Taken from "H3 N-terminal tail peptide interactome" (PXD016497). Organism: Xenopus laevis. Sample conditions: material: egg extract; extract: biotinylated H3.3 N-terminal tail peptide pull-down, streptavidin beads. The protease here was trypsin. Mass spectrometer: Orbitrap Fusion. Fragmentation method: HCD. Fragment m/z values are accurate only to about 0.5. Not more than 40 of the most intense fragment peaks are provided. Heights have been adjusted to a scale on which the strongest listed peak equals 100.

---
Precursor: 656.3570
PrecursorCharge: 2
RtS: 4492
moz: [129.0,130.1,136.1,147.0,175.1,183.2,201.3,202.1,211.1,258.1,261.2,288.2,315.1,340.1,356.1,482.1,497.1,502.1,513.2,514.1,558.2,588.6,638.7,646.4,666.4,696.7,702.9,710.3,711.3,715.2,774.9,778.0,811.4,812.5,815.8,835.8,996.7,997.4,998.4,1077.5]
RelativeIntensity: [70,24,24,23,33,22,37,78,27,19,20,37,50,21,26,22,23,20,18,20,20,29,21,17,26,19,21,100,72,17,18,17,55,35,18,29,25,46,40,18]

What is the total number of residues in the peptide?
Residues: 11.

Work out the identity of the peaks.
175.1 = y1 | 202.1 = b2 | 288.2 = y2 | 315.1 = b3 | 514.1 = y4 | 710.3 = y6 | 811.4 = y7 | 812.5 = y7 13C | 997.4 = y8

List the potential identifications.
SNIWTPVPELR
Match confidence: 0.99

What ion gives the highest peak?
Ion: y6. m/z: 710.3. Corresponds to the last 6 residues (PVPELR), charge 1+.